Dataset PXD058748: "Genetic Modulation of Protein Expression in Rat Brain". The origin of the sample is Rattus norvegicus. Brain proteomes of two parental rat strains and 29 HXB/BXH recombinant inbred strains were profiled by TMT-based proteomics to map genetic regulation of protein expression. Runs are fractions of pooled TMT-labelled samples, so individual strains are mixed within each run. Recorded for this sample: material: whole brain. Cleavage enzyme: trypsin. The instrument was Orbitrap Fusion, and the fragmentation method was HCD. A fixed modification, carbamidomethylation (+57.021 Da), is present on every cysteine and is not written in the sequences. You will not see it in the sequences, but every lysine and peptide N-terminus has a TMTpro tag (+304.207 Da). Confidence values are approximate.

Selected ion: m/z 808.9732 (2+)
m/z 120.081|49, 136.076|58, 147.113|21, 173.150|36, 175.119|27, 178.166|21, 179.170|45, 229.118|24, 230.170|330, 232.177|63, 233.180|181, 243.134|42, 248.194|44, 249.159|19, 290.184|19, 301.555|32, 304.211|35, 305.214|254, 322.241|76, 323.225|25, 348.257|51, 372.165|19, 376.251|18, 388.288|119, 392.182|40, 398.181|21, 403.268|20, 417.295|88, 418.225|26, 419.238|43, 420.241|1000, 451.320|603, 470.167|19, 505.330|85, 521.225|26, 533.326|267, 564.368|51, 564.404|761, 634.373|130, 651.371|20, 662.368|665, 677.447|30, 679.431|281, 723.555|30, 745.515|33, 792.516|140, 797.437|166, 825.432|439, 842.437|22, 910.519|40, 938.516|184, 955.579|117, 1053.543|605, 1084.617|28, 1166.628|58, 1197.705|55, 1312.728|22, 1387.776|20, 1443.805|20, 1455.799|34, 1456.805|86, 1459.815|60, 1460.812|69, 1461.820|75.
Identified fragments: 451.320: y1 +K; 564.404: y2 +L; 679.431: y3 +D; 792.516: y4 +L; 955.579: y5 +Y; 1084.617: y6 +E; 1197.705: y7 +L; 420.241: b1 +D; 533.326: b2 +L; 662.368: b3 +E; 825.432: b4 +Y; 938.516: b5 +L; 1053.543: b6 +D; 1166.628: b7 +L; 505.330: a2; 634.373: a3; 797.437: a4; 910.519: a5; 229.118: internal LD; 243.134: internal LE; 392.182: internal YLD; 521.225: internal EYLD; 136.076: Imm-Y; 305.214: tag ion
Interpretation: DLEYLDLK [confident, 99%]
PTMs: only the fixed ones | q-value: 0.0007 | From protein: Pleckstrin homology domain containing A7 (Plekha7, A0A8I6A1V7) | Organism: Rattus norvegicus | Measured neutral mass: 1615.932 Da